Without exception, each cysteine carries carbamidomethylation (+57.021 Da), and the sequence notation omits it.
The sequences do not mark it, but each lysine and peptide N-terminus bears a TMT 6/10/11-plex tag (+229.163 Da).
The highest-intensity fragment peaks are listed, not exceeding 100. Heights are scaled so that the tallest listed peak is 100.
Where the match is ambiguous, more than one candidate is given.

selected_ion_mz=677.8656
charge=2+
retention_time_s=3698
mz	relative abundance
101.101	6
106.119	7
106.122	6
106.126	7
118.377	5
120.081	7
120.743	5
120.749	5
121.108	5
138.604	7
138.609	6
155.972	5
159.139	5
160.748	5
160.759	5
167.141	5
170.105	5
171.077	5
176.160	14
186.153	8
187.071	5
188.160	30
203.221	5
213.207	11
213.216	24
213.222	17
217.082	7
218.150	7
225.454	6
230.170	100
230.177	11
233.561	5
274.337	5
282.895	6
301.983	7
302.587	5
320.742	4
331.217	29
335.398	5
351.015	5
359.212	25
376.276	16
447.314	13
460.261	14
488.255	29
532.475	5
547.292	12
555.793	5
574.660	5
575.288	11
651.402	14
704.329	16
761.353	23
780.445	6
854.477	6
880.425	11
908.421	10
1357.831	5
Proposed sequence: EESEGFAK, 0.99
PTMs: only the fixed ones
Error: -1.1 ppm
Matched intensity: 53%
Bond coverage: 7 of 7
Source protein: THO complex subunit 2 (tho2, E2QCS8)
Precursor neutral mass: 1353.717 Da
Residues the ladder does not order: none
Fragment assignments: 120.081 (Imm-F), 230.170 (tag ion), 331.217 (a1), 359.212 (b1), 376.276 (y1), 447.314 (y2), 460.261 (a2), 488.255 (b2), 547.292 (a3), 575.288 (b3), 651.402 (y4), 704.329 (b4), 761.353 (b5), 780.445 (y5), 880.425 (a6), 908.421 (b6)

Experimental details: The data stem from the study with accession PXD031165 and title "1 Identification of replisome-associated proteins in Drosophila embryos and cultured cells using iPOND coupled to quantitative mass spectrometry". The origin of the sample is Drosophila melanogaster. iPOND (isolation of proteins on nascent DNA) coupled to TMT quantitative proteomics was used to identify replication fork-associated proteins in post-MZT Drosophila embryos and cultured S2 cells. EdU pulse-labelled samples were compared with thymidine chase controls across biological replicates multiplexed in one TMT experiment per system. Recorded for this sample: material: whole embryos; time: 3-5 h after egg laying (post-MZT); extract: iPOND streptavidin pull-down of EdU-labelled nascent chromatin; multiplexed conditions: EdU pulse and thymidine chase replicates. The peptides result from digestion with trypsin. Dissociation method: HCD.